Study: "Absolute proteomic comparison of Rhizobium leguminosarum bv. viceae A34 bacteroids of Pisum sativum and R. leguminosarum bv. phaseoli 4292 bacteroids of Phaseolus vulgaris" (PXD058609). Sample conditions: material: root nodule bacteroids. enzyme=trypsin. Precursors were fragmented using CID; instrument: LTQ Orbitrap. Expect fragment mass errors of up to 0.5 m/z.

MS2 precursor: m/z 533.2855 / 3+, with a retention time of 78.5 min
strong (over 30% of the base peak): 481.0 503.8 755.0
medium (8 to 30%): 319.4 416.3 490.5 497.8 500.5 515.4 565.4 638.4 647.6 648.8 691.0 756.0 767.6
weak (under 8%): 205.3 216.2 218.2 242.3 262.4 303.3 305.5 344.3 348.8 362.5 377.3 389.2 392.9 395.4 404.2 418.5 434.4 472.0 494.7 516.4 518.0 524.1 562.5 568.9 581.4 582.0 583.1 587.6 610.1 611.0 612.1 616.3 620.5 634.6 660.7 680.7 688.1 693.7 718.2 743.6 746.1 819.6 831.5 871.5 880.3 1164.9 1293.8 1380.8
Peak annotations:
ion	m/z
y2 +KA	218.2
y4 +ES	434.4
y5 +F	581.4
y6 +G	638.4
y7 +E	767.6
b5++	303.3
b7 +LL	831.5
b8++ +E	481.0
b11 +GFE	1293.8
b11++	647.6
b12 +S	1380.8
b12++	691.0
b13++ +K	755.0
b13+++	503.8
y6-H2O	620.5
b9-H2O++	500.5
b7++ or y4-H2O	416.3
Putative peptide: ALHPWLLEGFESKA
Chance of being right: 0.99
Matched intensity: 53%
Backbone bonds with an ion: 8 of 13
Neutral mass: 1596.835 Da
Order taken from the database: A1-W5